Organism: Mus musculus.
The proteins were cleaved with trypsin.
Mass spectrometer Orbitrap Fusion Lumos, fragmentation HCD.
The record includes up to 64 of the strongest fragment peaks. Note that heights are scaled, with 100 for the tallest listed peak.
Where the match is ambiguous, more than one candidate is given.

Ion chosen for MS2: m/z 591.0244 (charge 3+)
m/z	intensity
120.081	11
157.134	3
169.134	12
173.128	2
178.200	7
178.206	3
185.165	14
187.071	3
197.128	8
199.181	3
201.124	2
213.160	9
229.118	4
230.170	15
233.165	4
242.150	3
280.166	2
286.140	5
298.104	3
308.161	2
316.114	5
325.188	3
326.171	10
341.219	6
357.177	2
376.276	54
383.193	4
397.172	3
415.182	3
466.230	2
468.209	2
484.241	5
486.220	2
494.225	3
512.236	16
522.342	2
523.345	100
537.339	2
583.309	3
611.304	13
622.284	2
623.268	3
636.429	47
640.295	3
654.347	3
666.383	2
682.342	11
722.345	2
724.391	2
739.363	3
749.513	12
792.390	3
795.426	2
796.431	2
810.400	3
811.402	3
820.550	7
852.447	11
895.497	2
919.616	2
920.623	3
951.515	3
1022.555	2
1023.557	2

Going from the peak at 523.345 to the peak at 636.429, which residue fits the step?
Gap 113.084: leucine or isoleucine (L/I), residue mass 113.084.

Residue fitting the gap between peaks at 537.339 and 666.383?
The gap equals 129.044 and corresponds to glutamate (E), which has a residue mass of 129.043.

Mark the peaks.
{"376.276": "y1", "523.345": "y2", "636.429": "y3", "749.513": "y4", "820.550": "y5", "919.616": "y6", "213.160": "b2", "341.219": "b3", "537.339": "b5", "666.383": "b6", "852.447": "b8", "951.515": "b9", "1022.555": "b10", "185.165": "a2", "169.134": "internal-PV-28", "187.071": "internal-EG", "197.128": "internal-PV", "201.124": "internal-VE-28", "229.118": "internal-VE", "242.150": "internal-LQ", "286.140": "internal-VEG", "298.104": "internal-EGE-18", "308.161": "internal-PVE-18", "316.114": "internal-EGE", "325.188": "internal-QPV", "326.171": "internal-PVE", "357.177": "internal-GEVA", "383.193": "internal-PVEG", "415.182": "internal-VEGE", "512.236": "internal-PVEGE", "611.304": "internal-PVEGEV", "120.081": "imm F", "230.170": "intact tag", "1023.557": "b10+i"}

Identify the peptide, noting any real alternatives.
VLQPVEGEVAILFK[TMT6plex] (high, 99%)

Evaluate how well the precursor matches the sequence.
Calculated m/z: 591.0237; error: +1.1 ppm.

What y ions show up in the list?
y1, y2, y3, y4, y5 and y6.

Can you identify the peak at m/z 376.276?
The ion observed at m/z 376.276 is y1. It represents the last residue (K), charge 1+.